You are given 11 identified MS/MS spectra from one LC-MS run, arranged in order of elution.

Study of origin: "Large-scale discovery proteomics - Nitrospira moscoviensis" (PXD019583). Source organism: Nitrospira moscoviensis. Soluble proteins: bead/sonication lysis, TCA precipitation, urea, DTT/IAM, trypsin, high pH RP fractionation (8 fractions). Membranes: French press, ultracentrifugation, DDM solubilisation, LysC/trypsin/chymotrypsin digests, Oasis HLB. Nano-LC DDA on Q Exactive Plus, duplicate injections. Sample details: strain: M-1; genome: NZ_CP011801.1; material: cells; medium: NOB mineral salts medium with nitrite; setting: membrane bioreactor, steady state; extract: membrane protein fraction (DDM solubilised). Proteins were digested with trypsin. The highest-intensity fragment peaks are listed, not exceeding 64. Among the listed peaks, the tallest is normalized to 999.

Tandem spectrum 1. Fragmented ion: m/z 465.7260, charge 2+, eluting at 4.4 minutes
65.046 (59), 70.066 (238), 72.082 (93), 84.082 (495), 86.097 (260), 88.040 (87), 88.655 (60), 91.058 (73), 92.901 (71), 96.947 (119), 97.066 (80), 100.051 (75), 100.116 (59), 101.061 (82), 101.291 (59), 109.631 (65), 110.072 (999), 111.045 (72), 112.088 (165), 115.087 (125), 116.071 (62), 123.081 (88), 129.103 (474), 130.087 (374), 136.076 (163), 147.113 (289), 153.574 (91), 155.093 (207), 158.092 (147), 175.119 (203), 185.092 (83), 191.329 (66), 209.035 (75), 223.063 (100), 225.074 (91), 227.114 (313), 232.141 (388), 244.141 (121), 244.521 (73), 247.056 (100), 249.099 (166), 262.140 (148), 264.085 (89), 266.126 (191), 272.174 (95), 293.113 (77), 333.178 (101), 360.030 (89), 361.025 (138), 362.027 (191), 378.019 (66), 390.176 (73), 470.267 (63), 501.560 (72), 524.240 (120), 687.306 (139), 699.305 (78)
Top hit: SRYYEGR
Estimated confidence: highly likely, 95%
Lower-ranked matches: none
Mods: none
Formula: C40H59N13O13
Calculated mass: 929.4355 Da
Species: Nitrospira moscoviensis
Observed mass: 929.437 Da
Ion assignments: 112.088 is imm(R-NH3), 136.076 is imm(Y), 158.092 is y1-NH3, 175.119 is y1, 227.114 is b2-NH3, 232.141 is y2, 244.141 is b2, 390.176 is b3-NH3, 524.240 is y4, 687.306 is y5, 699.305 is b5

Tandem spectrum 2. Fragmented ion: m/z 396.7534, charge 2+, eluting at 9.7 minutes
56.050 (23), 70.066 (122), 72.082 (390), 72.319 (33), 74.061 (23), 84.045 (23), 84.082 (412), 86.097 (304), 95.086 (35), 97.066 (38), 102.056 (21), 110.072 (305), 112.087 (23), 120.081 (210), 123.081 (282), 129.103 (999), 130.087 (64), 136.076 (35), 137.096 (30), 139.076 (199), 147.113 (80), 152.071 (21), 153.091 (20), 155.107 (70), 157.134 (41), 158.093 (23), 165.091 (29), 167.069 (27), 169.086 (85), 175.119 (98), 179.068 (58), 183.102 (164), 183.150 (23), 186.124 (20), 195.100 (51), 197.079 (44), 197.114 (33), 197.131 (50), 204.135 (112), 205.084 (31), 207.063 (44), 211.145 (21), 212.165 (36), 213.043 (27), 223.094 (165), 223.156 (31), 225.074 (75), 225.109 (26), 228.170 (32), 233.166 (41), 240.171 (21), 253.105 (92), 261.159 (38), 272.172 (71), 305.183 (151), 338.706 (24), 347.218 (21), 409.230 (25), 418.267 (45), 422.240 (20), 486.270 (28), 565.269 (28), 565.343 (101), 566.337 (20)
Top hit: VKFLTGK
Estimated confidence: almost certain, 99%
Lower-ranked matches: none
Mods: none
Formula: C38H65N9O9
Calculated mass: 791.4905 Da
Species: Nitrospira moscoviensis
Observed mass: 791.492 Da
Ion assignments: 72.082 is imm(V), 74.061 is imm(T), 84.082 is imm(K-NH3), 86.097 is imm(L/I), 120.081 is imm(F), 129.103 is y1-H2O, 130.087 is y1-NH3, 147.113 is y1, 186.124 is y2-H2O, 204.135 is y2, 211.145 is b2-NH3, 228.170 is b2, 305.183 is y3, 338.706 is y6-NH3++, 347.218 is y6++, 418.267 is y4

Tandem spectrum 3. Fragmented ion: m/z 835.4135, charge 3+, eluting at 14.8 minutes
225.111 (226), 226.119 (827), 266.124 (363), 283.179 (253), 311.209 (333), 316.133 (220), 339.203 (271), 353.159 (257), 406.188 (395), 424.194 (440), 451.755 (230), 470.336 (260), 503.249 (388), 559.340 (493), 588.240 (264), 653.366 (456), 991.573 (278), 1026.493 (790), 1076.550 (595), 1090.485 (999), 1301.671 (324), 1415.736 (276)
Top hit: AGHSAPAKGDLAPGAIPAM[+15.9949]AGGSPGKDS
Estimated confidence: highly likely, 90%
Lower-ranked matches: none
Mods: oxidation on M19
Formula: C105H170N32O37S
Calculated mass: 2503.2125 Da
Species: Nitrospira moscoviensis
Observed mass: 2503.219 Da
Ion assignments: 226.119 is int APG, 266.124 is b3, 283.179 is int PGK, 316.133 is int PAM[+15.9949], 339.203 is int LAPG, 353.159 is b4, 406.188 is y4, 424.194 is b5, 503.249 is y5, 1026.493 is y12-CH4SO, 1076.550 is b12, 1090.485 is y12, 1301.671 is b15

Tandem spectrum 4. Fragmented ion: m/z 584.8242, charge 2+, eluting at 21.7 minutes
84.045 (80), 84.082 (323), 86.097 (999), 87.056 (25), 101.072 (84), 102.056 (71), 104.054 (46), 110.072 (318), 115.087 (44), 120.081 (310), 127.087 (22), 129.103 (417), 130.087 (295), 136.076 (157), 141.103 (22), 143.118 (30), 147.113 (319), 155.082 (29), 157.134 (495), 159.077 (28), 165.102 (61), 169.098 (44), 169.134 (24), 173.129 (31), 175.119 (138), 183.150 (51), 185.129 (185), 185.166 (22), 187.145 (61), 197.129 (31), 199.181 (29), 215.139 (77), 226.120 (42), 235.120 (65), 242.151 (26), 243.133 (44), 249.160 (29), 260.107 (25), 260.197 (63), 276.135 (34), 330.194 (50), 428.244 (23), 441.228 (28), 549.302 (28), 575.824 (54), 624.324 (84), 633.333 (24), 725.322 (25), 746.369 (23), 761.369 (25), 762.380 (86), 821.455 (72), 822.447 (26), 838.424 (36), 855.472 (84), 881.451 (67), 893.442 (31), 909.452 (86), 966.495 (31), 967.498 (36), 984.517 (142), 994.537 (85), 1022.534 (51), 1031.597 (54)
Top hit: ALEYREFLK
Estimated confidence: almost certain, 99%
Lower-ranked matches: none
Mods: none
Formula: C55H85N13O15
Calculated mass: 1167.6288 Da
Species: Nitrospira moscoviensis
Observed mass: 1167.634 Da
Ion assignments: 84.045 is imm(E-H2O), 84.082 is imm(K-NH3), 86.097 is imm(L/I), 102.056 is imm(E), 120.081 is imm(F), 129.103 is y1-H2O, 130.087 is y1-NH3, 136.076 is imm(Y), 147.113 is y1, 157.134 is a2, 185.129 is b2, 215.139 is int LE-CO, 243.133 is int LE, 260.197 is y2, 428.244 is y6++, 549.302 is y8++, 575.824 is precursor-H2O++, 633.333 is b5, 762.380 is b6, 855.472 is y6, 881.451 is a7, 909.452 is b7, 967.498 is y7-NH3, 984.517 is y7, 994.537 is a8, 1022.534 is b8

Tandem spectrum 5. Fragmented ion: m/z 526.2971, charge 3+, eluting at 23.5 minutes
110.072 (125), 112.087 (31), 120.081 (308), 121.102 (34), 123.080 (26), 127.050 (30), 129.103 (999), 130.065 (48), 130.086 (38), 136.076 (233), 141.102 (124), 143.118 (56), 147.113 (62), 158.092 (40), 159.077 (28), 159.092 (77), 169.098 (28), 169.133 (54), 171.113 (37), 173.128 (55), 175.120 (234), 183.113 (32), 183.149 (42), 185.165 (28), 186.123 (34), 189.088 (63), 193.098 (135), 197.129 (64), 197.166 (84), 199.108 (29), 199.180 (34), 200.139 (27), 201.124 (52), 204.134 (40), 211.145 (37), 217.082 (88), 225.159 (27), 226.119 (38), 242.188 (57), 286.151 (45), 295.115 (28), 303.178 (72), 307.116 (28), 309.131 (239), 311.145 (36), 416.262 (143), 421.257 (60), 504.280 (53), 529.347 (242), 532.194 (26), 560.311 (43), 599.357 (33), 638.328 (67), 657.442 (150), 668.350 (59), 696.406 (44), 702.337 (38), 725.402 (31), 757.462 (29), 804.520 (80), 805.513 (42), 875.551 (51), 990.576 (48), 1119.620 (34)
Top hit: KLSEEDAFKLIQR
Estimated confidence: almost certain, 99%
Lower-ranked matches: none
Mods: none
Formula: C70H117N19O22
Calculated mass: 1575.8621 Da
Species: Nitrospira moscoviensis
Observed mass: 1575.869 Da
Ion assignments: 112.087 is imm(R-NH3), 120.081 is imm(F), 158.092 is y1-NH3, 175.120 is y1, 225.159 is b2-NH3, 242.188 is b2, 286.151 is y2-NH3, 303.178 is y2, 416.262 is y3, 529.347 is y4, 560.311 is y9++, 657.442 is y5, 668.350 is y11++, 702.337 is b6, 804.520 is y6, 875.551 is y7, 990.576 is y8, 1119.620 is y9

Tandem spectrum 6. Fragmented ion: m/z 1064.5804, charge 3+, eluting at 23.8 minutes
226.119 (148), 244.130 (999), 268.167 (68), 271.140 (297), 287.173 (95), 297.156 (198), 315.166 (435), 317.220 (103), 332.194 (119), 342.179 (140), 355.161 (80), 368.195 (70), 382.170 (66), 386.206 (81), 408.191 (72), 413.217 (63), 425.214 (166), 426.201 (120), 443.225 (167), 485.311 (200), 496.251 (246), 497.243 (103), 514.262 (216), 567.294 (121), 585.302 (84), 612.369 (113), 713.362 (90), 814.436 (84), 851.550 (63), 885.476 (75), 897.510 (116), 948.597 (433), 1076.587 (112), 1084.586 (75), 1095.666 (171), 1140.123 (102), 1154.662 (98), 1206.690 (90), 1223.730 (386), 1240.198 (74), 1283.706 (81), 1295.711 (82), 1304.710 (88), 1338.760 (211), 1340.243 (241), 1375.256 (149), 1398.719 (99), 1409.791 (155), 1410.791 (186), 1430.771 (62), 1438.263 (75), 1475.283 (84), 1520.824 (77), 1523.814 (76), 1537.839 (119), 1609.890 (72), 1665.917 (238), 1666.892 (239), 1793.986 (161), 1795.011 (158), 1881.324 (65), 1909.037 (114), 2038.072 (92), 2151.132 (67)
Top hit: TAAAQAAQSLKIEDKGAQADQFPRPLPAVAK
Estimated confidence: almost certain, 99%
Lower-ranked matches: none
Mods: none
Formula: C140H231N41O44
Calculated mass: 3190.7099 Da
Species: Nitrospira moscoviensis
Observed mass: 3190.719 Da
Ion assignments: 226.119 is b3-H2O, 244.130 is b3, 268.167 is int PAV, 271.140 is int AAQ, 287.173 is a4, 297.156 is b4-H2O, 315.166 is b4, 317.220 is y3, 342.179 is int AAAQ, 425.214 is b5-H2O, 426.201 is b5-NH3, 443.225 is b5, 485.311 is y5, 496.251 is b6-H2O, 497.243 is b6-NH3, 514.262 is b6, 567.294 is b7-H2O, 585.302 is b7, 612.369 is y11++, 713.362 is b8, 851.550 is y8, 897.510 is y17++, 948.597 is y9, 1095.666 is y10, 1140.123 is y21++, 1154.662 is b12, 1206.690 is y11-NH3, 1223.730 is y11, 1240.198 is y23++, 1283.706 is b13, 1295.711 is y24-NH3++, 1338.760 is y12, 1375.256 is y26++, 1398.719 is b14, 1409.791 is y13, 1410.791 is y13 isotope, 1430.771 is y27-NH3++, 1438.263 is b28++, 1520.824 is y14-NH3, 1537.839 is y14, 1665.917 is y16, 1793.986 is y17, 1909.037 is y18, 2038.072 is y19, 2151.132 is y20

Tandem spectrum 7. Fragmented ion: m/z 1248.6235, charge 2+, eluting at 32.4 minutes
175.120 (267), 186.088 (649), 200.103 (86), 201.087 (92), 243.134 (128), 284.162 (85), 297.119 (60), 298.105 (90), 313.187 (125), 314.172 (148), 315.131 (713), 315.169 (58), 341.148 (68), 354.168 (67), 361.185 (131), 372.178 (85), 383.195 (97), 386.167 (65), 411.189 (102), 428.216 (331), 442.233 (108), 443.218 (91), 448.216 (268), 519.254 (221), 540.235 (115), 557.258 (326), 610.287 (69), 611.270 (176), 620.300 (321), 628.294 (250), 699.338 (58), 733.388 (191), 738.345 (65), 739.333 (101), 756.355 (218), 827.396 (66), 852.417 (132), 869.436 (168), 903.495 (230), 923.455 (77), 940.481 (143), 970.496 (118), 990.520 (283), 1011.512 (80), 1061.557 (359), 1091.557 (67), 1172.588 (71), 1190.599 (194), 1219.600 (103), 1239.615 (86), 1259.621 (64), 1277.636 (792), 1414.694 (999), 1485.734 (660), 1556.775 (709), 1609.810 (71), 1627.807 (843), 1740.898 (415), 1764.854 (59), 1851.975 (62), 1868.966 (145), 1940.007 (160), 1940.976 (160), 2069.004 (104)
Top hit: NAELEAQLAAAHSEASGLLTASGER
Estimated confidence: almost certain, 99%
Lower-ranked matches: none
Mods: none
Formula: C103H170N32O40
Calculated mass: 2495.2252 Da
Species: Nitrospira moscoviensis
Observed mass: 2495.232 Da
Ion assignments: 175.120 is y1, 186.088 is b2, 200.103 is int AQ, 201.087 is int AE, 243.134 is int EL, 297.119 is b3-H2O, 298.105 is b3-NH3, 313.187 is int AQL, 314.172 is int AEL, 315.131 is b3, 354.168 is int ELE-H2O, 361.185 is y3, 372.178 is int ELE, 411.189 is b4-NH3, 428.216 is b4, 442.233 is int LEAQ, 443.218 is int AELE, 448.216 is y4, 519.254 is y5, 540.235 is b5-NH3, 557.258 is b5, 610.287 is b6-H2O, 611.270 is b6-NH3, 620.300 is y6, 628.294 is b6, 699.338 is y14-NH3++, 733.388 is y7, 738.345 is b7-H2O, 739.333 is b7-NH3, 756.355 is b7, 852.417 is b8-NH3, 869.436 is b8, 903.495 is y9, 923.455 is b9-NH3, 940.481 is b9, 970.496 is y20++, 990.520 is y10, 1011.512 is b10, 1061.557 is y11, 1091.557 is y22++, 1172.588 is y12-H2O, 1190.599 is y12, 1219.600 is b12, 1239.615 is precursor-H2O++, 1259.621 is y13-H2O, 1277.636 is y13, 1414.694 is y14, 1485.734 is y15, 1556.775 is y16, 1609.810 is y17-H2O, 1627.807 is y17, 1740.898 is y18, 1868.966 is y19, 1940.007 is y20, 2069.004 is y21

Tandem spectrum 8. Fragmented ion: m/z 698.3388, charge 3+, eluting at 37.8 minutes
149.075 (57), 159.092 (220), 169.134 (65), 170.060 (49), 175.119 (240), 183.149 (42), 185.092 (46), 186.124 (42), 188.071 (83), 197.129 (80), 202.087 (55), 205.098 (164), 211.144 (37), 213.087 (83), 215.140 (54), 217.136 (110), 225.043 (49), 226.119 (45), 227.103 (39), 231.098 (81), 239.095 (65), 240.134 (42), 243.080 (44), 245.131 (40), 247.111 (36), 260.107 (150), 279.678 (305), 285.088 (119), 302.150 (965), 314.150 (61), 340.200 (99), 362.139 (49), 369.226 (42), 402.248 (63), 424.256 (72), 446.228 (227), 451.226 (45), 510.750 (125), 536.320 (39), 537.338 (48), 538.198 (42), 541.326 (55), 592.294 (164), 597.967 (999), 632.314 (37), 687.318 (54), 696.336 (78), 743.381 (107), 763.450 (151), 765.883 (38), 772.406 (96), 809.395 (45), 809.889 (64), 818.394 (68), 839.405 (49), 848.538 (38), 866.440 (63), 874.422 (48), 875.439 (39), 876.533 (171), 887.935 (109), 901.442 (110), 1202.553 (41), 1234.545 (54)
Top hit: WDPFRELEEMSDRLNR
Estimated confidence: highly likely, 90%
Lower-ranked matches: none
Mods: none
Formula: C90H137N27O29S
Calculated mass: 2091.9796 Da
Species: Nitrospira moscoviensis
Observed mass: 2091.995 Da
Ion assignments: 159.092 is imm(W), 175.119 is y1, 279.678 is y4++, 402.248 is y3, 446.228 is y7++, 510.750 is y8++, 541.326 is y4-NH3, 597.967 is y14+++, 696.336 is y11++, 743.381 is y6-NH3, 772.406 is int PFRELE, 839.405 is y13-NH3++, 874.422 is y7-NH3, 887.935 is y14-NH3++, 1202.553 is b9

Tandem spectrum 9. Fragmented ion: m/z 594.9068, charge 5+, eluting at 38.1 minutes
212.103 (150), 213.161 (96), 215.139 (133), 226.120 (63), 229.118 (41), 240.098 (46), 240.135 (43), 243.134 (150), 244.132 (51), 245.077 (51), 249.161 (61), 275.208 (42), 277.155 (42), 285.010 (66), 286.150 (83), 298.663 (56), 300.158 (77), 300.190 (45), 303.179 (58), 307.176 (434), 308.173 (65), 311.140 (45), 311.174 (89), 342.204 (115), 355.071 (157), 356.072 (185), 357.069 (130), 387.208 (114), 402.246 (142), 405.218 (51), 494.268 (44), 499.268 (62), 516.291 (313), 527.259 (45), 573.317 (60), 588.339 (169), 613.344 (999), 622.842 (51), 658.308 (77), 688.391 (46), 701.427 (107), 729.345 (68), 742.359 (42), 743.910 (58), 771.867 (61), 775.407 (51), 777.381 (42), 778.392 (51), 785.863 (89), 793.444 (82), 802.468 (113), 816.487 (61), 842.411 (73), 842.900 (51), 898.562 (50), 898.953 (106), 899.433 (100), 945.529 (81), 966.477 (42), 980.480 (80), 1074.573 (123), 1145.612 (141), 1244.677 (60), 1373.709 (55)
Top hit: SIDEM[+15.9949]KDADELIGHILYLEGVPNVQR
Estimated confidence: highly likely, 90%
Lower-ranked matches: none
Mods: oxidation on M5
Formula: C129H208N34O44S
Calculated mass: 2969.4804 Da
Species: Nitrospira moscoviensis
Observed mass: 2969.498 Da
Ion assignments: 286.150 is y2-NH3, 298.663 is y5-NH3++, 300.158 is int LEG, 303.179 is y2, 307.176 is y5++, 308.173 is int IGH, 311.174 is int VPN, 402.246 is y3, 499.268 is y4-NH3, 516.291 is y4, 613.344 is y5, 785.863 is b14++, 842.411 is b15++, 898.953 is b16++, 980.480 is b17++

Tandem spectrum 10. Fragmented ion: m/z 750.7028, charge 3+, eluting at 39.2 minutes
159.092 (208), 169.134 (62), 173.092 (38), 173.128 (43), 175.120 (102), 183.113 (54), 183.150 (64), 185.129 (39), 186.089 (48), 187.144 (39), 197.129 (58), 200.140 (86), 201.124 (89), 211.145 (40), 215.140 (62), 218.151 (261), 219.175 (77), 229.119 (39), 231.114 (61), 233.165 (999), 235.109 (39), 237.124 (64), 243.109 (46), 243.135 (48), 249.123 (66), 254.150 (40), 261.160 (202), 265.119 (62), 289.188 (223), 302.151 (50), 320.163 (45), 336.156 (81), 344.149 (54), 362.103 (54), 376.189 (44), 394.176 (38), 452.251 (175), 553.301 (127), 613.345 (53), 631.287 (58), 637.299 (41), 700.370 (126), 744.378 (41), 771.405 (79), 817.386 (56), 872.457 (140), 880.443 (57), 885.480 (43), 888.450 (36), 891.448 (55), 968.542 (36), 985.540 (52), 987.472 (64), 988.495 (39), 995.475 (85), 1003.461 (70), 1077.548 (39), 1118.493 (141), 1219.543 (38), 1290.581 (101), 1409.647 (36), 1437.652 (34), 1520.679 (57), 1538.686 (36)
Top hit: FLDDMLRVSWDTAFTYAAK
Estimated confidence: almost certain, 99%
Lower-ranked matches: none
Mods: none
Formula: C104H152N24O30S
Calculated mass: 2249.0827 Da
Observed mass: 2249.087 Da
Ion assignments: 159.092 is imm(W), 173.092 is int TA, 200.140 is y2-H2O, 201.124 is y2-NH3, 218.151 is y2, 229.119 is int LD, 231.114 is int FT-H2O, 233.165 is a2, 235.109 is int YA, 237.124 is int TY-CO, 249.123 is int FT, 261.160 is b2, 265.119 is int TY, 289.188 is y3, 302.151 is int TAF-H2O, 320.163 is int TAF, 336.156 is int TYA, 344.149 is int LDD, 362.103 is int DDM, 376.189 is b3, 452.251 is y4, 553.301 is y5, 700.370 is y6, 771.405 is y7, 872.457 is y8, 880.443 is y15++, 891.448 is b7, 987.472 is y9, 995.475 is y17++, 1077.548 is b9

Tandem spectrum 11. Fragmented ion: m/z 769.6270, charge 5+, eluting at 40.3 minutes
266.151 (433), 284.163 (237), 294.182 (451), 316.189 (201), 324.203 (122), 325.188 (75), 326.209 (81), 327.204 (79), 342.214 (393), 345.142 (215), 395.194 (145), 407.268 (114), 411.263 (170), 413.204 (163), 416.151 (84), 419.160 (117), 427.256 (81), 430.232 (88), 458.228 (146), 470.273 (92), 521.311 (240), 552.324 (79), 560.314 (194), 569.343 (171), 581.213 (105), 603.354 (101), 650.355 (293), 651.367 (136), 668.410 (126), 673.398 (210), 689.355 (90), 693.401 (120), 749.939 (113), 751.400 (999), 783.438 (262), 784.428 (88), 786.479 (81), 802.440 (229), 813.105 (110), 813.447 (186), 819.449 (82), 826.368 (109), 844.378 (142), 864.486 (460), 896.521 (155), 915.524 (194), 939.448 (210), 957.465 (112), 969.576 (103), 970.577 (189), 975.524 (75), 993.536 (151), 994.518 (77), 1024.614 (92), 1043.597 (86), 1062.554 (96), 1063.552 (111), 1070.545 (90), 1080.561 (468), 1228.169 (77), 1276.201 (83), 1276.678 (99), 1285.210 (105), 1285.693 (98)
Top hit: NKVQVVDLKFVDLIGTWQHFSIPVSELTENLFK
Estimated confidence: highly likely, 90%
Lower-ranked matches: none
Mods: none
Formula: C180H279N43O50
Calculated mass: 3843.0611 Da
Species: Nitrospira moscoviensis
Observed mass: 3843.099 Da
Ion assignments: 266.151 is int PVS-H2O, 284.163 is int PVS, 294.182 is y2, 324.203 is b3-H2O, 325.188 is b3-NH3, 327.204 is int VQV, 342.214 is b3, 345.142 is int TEN, 407.268 is y3, 413.204 is int PVSE, 427.256 is int VVDL, 458.228 is int LTEN, 470.273 is b4, 521.311 is y4, 552.324 is b5-NH3, 569.343 is b5, 650.355 is y5, 668.410 is b6, 693.401 is b12++, 749.939 is b13++, 751.400 is y6, 783.438 is b7, 864.486 is y7, 896.521 is b8, 975.524 is y8-H2O, 993.536 is y8, 1024.614 is b9, 1062.554 is y9-H2O, 1063.552 is y9-H2O isotope, 1080.561 is y9, 1228.169 is b21++, 1276.201 is b22-NH3++, 1276.678 is y11